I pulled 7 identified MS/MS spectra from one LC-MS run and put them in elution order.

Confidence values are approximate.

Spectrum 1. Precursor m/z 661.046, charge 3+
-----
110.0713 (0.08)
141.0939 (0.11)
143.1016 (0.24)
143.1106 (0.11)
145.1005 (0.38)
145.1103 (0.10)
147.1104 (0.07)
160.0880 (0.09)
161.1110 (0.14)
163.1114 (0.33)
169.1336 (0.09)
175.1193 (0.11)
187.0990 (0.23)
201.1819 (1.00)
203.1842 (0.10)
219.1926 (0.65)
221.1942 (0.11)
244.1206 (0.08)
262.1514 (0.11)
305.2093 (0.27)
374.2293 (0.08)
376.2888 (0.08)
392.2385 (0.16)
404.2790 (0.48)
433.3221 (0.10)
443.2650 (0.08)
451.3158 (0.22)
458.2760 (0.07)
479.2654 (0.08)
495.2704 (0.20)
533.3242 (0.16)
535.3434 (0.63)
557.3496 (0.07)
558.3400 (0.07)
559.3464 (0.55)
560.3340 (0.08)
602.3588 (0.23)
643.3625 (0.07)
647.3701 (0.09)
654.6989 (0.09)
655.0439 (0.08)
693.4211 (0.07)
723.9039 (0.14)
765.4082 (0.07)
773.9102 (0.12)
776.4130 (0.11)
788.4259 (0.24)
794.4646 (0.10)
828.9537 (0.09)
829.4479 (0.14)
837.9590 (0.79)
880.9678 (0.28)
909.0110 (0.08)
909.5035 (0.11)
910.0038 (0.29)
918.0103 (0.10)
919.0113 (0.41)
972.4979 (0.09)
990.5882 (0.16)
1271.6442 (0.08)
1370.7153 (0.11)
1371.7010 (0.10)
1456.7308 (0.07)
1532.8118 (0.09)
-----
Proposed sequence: [iTRAQ8plex]-VENEGRPVTNQK[iTRAQ8plex] at M+2
Estimated confidence: firm, 99%
Peaks accounted for:
- 404.2790: b1+
- 788.4259: y11++
- 602.3588: y8++
- 451.3158: y1+
- 495.2704: b6++
- 533.3242: b2+
- 990.5882: y6+
- 723.9039: y10++
- 776.4130: b4+
- 794.4646: y4+
- 972.4979: b6-NH3+
- 647.3701: b3+
- 654.6989: precursor-NH3+++
- 376.2888: a1+
- 693.4211: y3+

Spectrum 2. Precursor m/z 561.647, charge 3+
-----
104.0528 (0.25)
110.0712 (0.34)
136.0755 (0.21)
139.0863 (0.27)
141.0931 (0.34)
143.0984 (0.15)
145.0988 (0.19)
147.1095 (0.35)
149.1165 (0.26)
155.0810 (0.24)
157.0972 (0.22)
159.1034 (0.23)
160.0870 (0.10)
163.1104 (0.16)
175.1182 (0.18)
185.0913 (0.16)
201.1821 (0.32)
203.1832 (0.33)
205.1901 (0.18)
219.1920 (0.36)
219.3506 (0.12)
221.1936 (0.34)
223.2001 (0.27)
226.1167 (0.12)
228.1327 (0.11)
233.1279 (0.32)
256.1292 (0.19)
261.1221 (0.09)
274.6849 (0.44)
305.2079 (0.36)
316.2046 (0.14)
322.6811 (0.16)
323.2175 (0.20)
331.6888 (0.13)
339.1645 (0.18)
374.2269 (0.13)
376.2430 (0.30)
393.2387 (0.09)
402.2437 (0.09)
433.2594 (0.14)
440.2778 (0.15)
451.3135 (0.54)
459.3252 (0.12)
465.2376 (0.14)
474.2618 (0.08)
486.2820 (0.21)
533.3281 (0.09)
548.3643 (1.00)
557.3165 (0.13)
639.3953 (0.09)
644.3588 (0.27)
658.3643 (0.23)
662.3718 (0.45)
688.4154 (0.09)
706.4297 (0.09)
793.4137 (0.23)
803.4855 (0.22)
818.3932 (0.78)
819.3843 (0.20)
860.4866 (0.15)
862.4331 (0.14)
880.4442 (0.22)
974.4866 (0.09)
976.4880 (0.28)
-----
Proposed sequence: [iTRAQ8plex]-AGQTMSPGTPK[iTRAQ8plex]
Estimated confidence: firm, 99%
Peaks accounted for:
- 548.3643: y2+
- 451.3135: y1+
- 662.3718: b4+
- 274.6849: y2++
- 305.2079: whole tag
- 376.2430: b1+
- 644.3588: b4-H2O+
- 104.0528: imm(M)
- 793.4137: b5+
- 803.4855: y5+
- 880.4442: b6+
- 316.2046: y3-H2O++
- 862.4331: b6-H2O+
- 433.2594: b2+
- 533.3281: a3+
- 706.4297: y4+
- 402.2437: y5++
- 688.4154: y4-H2O+
- 393.2387: y5-H2O++

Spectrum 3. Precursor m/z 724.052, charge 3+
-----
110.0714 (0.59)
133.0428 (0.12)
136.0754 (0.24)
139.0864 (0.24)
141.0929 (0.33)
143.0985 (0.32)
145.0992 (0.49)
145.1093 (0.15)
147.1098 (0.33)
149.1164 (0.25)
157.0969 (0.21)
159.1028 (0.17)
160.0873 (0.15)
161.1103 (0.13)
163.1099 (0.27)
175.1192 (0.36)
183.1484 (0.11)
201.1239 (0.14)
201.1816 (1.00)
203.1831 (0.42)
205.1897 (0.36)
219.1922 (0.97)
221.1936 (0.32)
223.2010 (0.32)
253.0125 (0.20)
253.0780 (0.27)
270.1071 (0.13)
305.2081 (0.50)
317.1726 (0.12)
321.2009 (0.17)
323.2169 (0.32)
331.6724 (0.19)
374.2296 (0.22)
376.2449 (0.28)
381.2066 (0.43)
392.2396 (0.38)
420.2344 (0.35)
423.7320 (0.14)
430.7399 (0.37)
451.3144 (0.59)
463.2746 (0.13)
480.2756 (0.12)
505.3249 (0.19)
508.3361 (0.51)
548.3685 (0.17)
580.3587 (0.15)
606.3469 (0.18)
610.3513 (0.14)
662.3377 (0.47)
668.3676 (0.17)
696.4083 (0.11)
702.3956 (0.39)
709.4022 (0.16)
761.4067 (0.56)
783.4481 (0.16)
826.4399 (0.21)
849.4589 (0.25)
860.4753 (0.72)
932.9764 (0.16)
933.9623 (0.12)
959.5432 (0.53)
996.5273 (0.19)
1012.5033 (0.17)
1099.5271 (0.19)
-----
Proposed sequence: [iTRAQ8plex]-SLTENFPSAAHEEK[iTRAQ8plex] at M+2
Estimated confidence: good, 90%
Peaks accounted for:
- 451.3144: y1+
- 110.0714: imm(H)
- 392.2396: b1+
- 849.4589: b5+
- 996.5273: b6+
- 505.3249: b2+
- 709.4022: y3+
- 580.3587: y2+
- 423.7320: y4++

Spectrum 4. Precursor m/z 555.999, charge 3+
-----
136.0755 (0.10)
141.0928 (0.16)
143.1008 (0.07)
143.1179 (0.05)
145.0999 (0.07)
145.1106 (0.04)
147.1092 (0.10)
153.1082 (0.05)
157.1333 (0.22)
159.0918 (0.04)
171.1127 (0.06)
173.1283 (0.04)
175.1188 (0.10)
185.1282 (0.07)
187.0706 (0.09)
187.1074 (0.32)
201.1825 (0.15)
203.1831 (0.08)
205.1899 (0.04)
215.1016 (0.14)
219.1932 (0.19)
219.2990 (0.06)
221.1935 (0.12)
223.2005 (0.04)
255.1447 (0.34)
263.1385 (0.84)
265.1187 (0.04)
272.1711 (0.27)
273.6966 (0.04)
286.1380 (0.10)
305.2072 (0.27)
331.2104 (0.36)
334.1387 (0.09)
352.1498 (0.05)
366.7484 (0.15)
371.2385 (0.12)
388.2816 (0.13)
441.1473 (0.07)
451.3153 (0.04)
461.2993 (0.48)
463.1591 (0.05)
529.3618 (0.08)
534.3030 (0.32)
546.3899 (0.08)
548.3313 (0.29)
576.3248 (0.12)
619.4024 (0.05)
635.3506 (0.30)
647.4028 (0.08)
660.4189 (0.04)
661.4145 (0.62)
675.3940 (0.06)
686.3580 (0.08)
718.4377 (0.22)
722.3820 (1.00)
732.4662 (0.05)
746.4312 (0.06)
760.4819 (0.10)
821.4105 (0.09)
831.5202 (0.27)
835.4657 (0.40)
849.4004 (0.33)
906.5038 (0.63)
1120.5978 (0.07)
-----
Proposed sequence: IK[iTRAQ8plex]DVAISTYVPR
Estimated confidence: firm, 99%
Peaks accounted for:
- 722.3820: y6+
- 263.1385: int YV
- 906.5038: y8+
- 661.4145: b3+
- 835.4657: y7+
- 331.2104: b3++
- 255.1447: y2-NH3+
- 534.3030: y4+
- 187.1074: int DV-CO
- 635.3506: y5+
- 548.3313: int K[iTRAQ8plex]D
- 272.1711: y2+
- 831.5202: b5+
- 157.1333: int AI-CO
- 718.4377: int K[iTRAQ8plex]DVA
- 215.1016: int DV
- 371.2385: y3+
- 175.1188: y1+
- 760.4819: b4+
- 286.1380: int DVA
- 136.0755: imm(Y)
- 334.1387: int STY-H2O
- 546.3899: b2+
- 647.4028: int K[iTRAQ8plex]DV
- 529.3618: b2-NH3+
- 1120.5978: y10+
- 185.1282: int AI
- 171.1127: int VA
- 746.4312: b11++
- 143.1179: int VA-CO
- 352.1498: int STY
- 273.6966: b2++
- 265.1187: int TY

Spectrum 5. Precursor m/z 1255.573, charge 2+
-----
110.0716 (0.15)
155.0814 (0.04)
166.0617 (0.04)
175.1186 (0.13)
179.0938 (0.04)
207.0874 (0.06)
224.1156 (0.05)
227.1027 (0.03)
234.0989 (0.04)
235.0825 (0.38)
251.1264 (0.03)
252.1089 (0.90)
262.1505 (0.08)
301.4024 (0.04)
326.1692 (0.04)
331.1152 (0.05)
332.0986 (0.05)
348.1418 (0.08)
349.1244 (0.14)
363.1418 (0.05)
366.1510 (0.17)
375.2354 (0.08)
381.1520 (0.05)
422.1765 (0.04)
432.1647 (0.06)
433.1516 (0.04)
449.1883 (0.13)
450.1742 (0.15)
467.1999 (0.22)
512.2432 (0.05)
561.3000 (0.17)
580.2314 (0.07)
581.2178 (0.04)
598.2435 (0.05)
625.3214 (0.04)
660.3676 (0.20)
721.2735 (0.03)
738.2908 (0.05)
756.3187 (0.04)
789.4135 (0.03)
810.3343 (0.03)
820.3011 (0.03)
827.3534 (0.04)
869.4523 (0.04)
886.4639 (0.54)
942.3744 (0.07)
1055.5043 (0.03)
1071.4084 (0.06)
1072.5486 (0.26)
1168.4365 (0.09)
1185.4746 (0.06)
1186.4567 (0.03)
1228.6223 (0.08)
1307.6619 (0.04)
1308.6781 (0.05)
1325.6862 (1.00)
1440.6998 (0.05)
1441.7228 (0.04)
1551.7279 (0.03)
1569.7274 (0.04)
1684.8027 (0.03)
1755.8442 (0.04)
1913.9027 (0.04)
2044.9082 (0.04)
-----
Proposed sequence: NHNTMGTADQDPGVWPEVGEISR
Estimated confidence: firm, 99%
Peaks accounted for:
- 1325.6862: y12+
- 252.1089: b2+
- 886.4639: y8+
- 235.0825: b2-NH3+
- 1072.5486: y9+
- 467.1999: b4+
- 660.3676: y6+
- 366.1510: b3+
- 561.3000: y5+
- 450.1742: b4-NH3+
- 110.0716: imm(H)
- 349.1244: b3-NH3+
- 175.1186: y1+
- 449.1883: b4-H2O+
- 1168.4365: b11-NH3+
- 348.1418: b3-H2O+
- 262.1505: y2+
- 1228.6223: y11+
- 375.2354: y3+
- 580.2314: b5-H2O+
- 942.3744: b9+
- 1185.4746: b11+
- 598.2435: b5+
- 738.2908: b7-H2O+
- 224.1156: a2+
- 1440.6998: y13+
- 1308.6781: y12-NH3+
- 869.4523: y8-NH3+
- 581.2178: b5-NH3+
- 234.0989: b2-H2O+
- 155.0814: int PG
- 326.1692: int PEV
- 1307.6619: y12-H2O+
- 827.3534: b8+
- 625.3214: int PEVGEI
- 756.3187: b7+
- 810.3343: b8-NH3+
- 1055.5043: y9-NH3+
- 227.1027: int PE
- 1551.7279: y14-NH3+
- 789.4135: y7+

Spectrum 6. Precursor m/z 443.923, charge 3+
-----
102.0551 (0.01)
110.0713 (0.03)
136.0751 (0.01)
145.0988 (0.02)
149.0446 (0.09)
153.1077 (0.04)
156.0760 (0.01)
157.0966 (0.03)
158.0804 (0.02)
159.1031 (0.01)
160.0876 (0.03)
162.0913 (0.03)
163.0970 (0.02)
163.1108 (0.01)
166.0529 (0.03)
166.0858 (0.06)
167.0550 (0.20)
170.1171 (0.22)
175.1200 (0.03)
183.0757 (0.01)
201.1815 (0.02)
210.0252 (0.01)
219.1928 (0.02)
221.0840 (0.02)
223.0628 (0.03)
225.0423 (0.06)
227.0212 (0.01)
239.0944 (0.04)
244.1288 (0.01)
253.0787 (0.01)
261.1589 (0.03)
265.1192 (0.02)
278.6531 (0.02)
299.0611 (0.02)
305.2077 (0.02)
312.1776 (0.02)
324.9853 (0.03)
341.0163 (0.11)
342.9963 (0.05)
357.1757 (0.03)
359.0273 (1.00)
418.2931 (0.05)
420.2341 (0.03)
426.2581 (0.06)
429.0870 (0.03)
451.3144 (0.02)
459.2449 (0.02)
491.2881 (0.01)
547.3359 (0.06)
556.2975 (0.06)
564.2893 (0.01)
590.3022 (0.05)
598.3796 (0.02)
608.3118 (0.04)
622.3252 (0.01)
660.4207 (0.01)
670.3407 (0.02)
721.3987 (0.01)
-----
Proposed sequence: [iTRAQ8plex]-LELNPFHR
Estimated confidence: good, 90%
Peaks accounted for:
- 547.3359: b2+
- 556.2975: y4+
- 418.2931: b1+
- 175.1200: y1+
- 110.0713: imm(H)
- 278.6531: y4++
- 312.1776: y2+
- 670.3407: y5+
- 459.2449: y3+
- 102.0551: imm(E)
- 660.4207: b3+

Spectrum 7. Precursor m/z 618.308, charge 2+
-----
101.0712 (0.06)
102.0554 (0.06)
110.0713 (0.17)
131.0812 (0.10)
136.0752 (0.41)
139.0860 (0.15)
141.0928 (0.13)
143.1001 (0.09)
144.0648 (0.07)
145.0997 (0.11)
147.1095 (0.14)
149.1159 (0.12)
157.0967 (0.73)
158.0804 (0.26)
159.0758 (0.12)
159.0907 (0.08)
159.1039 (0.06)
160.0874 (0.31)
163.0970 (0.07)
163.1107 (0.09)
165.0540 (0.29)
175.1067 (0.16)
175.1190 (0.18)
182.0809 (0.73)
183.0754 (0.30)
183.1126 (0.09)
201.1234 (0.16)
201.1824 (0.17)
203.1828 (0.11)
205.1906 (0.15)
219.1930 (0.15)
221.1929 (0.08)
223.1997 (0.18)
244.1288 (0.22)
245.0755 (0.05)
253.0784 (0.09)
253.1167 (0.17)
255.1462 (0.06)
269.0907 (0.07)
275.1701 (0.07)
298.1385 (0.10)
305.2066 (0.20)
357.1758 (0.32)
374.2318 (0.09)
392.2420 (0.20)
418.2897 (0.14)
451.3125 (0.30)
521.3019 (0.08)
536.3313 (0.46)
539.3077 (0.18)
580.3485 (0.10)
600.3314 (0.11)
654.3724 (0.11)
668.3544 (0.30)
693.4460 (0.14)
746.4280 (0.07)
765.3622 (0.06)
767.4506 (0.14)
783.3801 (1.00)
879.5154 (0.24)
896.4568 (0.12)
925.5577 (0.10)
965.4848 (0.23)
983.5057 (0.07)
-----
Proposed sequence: [iTRAQ8plex]-SFEDISAY
Estimated confidence: firm, 99%
Peaks accounted for:
- 783.3801: b4+
- 182.0809: y1+
- 136.0752: imm(Y)
- 668.3544: b3+
- 965.4848: b6-H2O+
- 392.2420: b1+
- 539.3077: b2+
- 253.1167: y2+
- 896.4568: b5+
- 521.3019: b2-H2O+
- 983.5057: b6+
- 765.3622: b4-H2O+
- 102.0554: imm(E)

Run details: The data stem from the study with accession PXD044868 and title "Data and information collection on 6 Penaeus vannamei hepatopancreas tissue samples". The sample material stems from Penaeus vannamei. Sample details: material: hepatopancreas; treatment: white spot syndrome virus infection; time: 12 h post infection. The digesting enzyme was trypsin. Measured on Q Exactive HF.